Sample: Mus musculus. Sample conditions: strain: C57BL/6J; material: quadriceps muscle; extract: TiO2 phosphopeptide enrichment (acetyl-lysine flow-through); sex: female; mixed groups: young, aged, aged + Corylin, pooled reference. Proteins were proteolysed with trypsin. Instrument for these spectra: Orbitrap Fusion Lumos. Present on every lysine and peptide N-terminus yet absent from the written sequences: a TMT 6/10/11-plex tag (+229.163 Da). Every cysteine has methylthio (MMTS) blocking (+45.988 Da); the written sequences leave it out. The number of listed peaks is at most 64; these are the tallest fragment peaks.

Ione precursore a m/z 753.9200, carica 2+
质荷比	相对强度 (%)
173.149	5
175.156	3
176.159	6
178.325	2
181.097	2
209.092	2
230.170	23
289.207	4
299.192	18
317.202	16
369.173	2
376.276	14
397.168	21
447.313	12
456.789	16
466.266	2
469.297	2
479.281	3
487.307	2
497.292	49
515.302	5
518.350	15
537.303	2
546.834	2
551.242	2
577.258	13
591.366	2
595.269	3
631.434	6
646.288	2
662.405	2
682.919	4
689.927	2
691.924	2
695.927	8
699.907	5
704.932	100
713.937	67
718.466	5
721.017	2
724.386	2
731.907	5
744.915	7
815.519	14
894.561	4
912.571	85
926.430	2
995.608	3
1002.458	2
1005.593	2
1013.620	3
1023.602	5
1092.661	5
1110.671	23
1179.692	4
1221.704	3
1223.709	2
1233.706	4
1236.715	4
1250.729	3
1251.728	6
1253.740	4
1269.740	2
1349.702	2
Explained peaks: 230.17 = intact tag | 369.17 = a1 | 376.28 = y1 | 397.17 = b1 | 447.31 = y2 | 456.79 = y7++ | 466.27 = internal PPSIA | 497.29 = b3-H3PO4 | 518.35 = y3 | 537.30 = internal PPSIAA | 546.83 = y9-H2O++ | 577.26 = b3-H2O | 595.27 = b3 | 631.43 = y4 | 704.93 = precursor-H3PO4++ | 718.47 = y5 | 744.92 = precursor-H2O++ | 815.52 = y6 | 894.56 = y7-H2O | 912.57 = y7 | 995.61 = y8-H2O | 1013.62 = y8 | 1092.66 = y9-H2O | 1110.67 = y9
Peptide call: S(ph)PTPPSIAAK - near certain
Formula: C59[13C]8H114N13[15N]2O21P
Monoisotopic mass: 1505.8260 Da
Intensity explained: 66%
Bonds covered: 9 of 9
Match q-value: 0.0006
Protein match: Titin (Ttn, A2ASS6)
Taxon: Mus musculus
Neutral mass: 1505.825 Da
Residues the ladder does not order: none